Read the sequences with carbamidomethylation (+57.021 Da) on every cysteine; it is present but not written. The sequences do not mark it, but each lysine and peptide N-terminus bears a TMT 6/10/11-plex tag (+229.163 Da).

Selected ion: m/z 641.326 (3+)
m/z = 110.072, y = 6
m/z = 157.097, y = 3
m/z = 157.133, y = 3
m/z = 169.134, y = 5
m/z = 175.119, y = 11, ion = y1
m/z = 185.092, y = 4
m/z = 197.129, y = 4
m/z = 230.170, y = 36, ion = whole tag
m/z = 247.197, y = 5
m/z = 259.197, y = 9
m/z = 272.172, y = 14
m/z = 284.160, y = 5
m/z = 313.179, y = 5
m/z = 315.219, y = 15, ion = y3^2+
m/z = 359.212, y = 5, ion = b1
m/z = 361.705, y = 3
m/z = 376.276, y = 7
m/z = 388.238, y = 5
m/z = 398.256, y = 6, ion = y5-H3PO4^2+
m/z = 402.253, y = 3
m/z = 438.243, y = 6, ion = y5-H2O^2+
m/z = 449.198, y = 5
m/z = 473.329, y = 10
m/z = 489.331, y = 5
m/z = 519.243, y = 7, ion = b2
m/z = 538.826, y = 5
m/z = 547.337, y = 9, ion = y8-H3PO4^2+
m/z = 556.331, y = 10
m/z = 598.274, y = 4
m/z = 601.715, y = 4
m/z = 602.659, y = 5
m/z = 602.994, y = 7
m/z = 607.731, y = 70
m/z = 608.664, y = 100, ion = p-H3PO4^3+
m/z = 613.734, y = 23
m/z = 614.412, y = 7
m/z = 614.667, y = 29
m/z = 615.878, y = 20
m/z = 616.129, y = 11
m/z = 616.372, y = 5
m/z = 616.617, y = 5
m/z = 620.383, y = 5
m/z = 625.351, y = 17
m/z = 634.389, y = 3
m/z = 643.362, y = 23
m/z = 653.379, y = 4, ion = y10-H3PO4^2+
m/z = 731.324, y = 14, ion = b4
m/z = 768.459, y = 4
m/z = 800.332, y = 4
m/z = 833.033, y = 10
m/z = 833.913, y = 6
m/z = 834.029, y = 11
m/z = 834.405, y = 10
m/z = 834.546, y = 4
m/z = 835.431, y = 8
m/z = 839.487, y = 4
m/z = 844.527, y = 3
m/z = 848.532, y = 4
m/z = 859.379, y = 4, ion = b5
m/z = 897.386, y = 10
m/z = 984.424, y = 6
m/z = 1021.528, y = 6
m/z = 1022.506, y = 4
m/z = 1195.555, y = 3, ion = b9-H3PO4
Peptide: ECPDQLGPS(+79.97)PKR [99%]
Modifications: phosphorylation on S9 | Matched intensity: 33% | Backbone bonds with an ion: 6 of 11 | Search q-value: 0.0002 | Order taken from the database: P3-D4, L6-S9, P10-K11

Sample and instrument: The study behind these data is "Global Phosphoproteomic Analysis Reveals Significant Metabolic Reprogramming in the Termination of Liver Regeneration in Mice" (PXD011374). This one is from Mus musculus. The sample: material: liver; extract: phosphopeptides (IMAC enrichment). Enzymatic digestion was performed using trypsin. Acquisition details: instrument Q Exactive Plus, fragmentation HCD.